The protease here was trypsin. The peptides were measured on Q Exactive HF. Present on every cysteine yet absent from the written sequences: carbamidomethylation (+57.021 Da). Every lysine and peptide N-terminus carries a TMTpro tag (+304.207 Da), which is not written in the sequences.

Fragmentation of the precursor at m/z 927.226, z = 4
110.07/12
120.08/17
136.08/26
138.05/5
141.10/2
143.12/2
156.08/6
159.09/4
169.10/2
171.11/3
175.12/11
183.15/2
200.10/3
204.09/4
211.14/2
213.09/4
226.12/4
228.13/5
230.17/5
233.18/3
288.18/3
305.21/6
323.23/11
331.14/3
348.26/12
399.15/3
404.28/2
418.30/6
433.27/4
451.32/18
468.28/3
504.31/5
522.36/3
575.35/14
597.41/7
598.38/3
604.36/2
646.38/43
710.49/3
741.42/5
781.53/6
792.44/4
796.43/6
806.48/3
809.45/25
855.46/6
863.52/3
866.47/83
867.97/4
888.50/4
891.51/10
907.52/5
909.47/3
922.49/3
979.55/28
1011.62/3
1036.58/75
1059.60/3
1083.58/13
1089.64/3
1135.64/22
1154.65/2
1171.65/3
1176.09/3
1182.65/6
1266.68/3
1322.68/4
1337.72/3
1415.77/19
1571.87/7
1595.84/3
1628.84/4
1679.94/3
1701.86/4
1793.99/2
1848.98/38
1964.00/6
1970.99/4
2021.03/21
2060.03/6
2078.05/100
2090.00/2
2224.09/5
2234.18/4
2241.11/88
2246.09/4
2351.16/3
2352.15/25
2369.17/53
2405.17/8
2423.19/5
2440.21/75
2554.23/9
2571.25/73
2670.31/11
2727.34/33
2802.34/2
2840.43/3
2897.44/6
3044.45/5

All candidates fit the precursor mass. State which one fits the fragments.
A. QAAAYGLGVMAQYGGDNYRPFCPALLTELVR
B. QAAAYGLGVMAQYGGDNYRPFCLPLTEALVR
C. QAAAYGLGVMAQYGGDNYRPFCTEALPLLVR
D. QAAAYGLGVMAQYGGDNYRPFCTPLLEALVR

Best fit: C

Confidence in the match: high
Peak labels: 120.08 [immonium F] | 136.08 [immonium Y] | 143.12 [GL-CO internal] | 171.11 [GL internal] | 175.12 [y1] | 183.15 [LP-CO internal] | 200.10 [AQ internal] | 211.14 [LP internal] | 228.13 [GLG internal] | 305.21 [tag ion] | 331.14 [MAQ internal] | 433.27 [b1] | 504.31 [b2] | 575.35 [b3] | 597.41 [y5] | 646.38 [b4] | 710.49 [y6] | 781.53 [y7] | 809.45 [b5] | 866.47 [b6] | 867.97 [y14++] | 979.55 [b7] | 1011.62 [y9] | 1036.58 [b8] | 1135.64 [b9] | 1171.65 [y10] | 1176.09 [y20-H2O++] | 1266.68 [b10] | 1337.72 [b11] | 1415.77 [y12] | 1571.87 [y13] | 1628.84 [b13] | 1848.98 [y15] | 1964.00 [y16] | 2021.03 [y17] | 2060.03 [y18-H2O] | 2078.05 [y18] | 2224.09 [y19-NH3] | 2241.11 [y19] | 2351.16 [y20-H2O] | 2352.15 [y20-NH3] | 2369.17 [y20] | 2423.19 [y21-NH3] | 2440.21 [y21] | 2554.23 [y22-NH3] | 2571.25 [y22] | 2670.31 [y23] | 2727.34 [y24] | 2840.43 [y25] | 2897.44 [y26]